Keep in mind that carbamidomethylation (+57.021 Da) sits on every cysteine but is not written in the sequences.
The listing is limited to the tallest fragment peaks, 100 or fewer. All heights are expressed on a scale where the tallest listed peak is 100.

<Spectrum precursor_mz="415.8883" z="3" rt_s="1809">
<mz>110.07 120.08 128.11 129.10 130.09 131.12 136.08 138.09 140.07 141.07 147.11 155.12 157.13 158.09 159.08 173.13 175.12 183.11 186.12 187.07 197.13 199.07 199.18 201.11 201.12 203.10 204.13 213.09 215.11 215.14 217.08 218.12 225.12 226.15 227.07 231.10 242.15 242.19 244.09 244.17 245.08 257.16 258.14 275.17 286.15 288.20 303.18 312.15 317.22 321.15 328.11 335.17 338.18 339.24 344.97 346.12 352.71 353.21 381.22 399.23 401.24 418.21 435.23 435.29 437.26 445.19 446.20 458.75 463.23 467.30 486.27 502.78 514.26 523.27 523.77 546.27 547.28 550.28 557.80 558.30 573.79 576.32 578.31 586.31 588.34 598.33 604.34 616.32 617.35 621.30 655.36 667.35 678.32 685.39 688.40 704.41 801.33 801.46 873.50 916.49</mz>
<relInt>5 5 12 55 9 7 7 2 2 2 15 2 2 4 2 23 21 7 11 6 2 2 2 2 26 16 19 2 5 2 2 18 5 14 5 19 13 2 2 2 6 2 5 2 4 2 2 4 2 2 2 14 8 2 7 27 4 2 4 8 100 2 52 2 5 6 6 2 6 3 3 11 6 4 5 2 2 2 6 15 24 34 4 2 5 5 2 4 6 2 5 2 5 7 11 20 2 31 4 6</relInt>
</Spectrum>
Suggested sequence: VTQ(deam)DPKLQMGK
Assignment confidence: near certain, 99%
Matched intensity: 62%
Bonds covered: 10 of 10
Neutral mass: 1244.643 Da
Stretches of unproven order: none
Fragment annotation: 147.11 [y_1], 204.13 [y_2], 335.17 [y_3], 463.23 [y_4], 576.32 [y_5], 704.41 [y_6], 352.71 [y_6^2+], 801.46 [y_7], 401.24 [y_7^2+], 916.49 [y_8], 458.75 [y_8^2+], 523.27 [y_9^2+], 573.79 [y_10^2+], 201.12 [b_2], 445.19 [b_4], 129.10 [y_1-H2O], 130.09 [y_1-NH3], 186.12 [y_2-H2O], 446.20 [y_4-NH3], 514.26 [y_9-H2O^2+], 183.11 [b_2-H2O], 312.15 [b_3-H2O], 173.13 [a_2], 203.10 [internal-TQ(deam)-CO], 213.09 [internal-DP], 217.08 [internal-Q(deam)D-CO], 226.15 [internal-PK], 231.10 [internal-TQ(deam)], 242.15 [internal-LQ], 242.19 [internal-KL], 245.08 [internal-Q(deam)D], 328.11 [internal-TQ(deam)D-H2O], 339.24 [internal-PKL], 346.12 [internal-TQ(deam)D], 467.30 [internal-PKLQ], 598.33 [internal-PKLQM], 655.36 [internal-PKLQMG]

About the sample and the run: Source species: Homo sapiens. Protease: trypsin. Method used for fragmentation: HCD.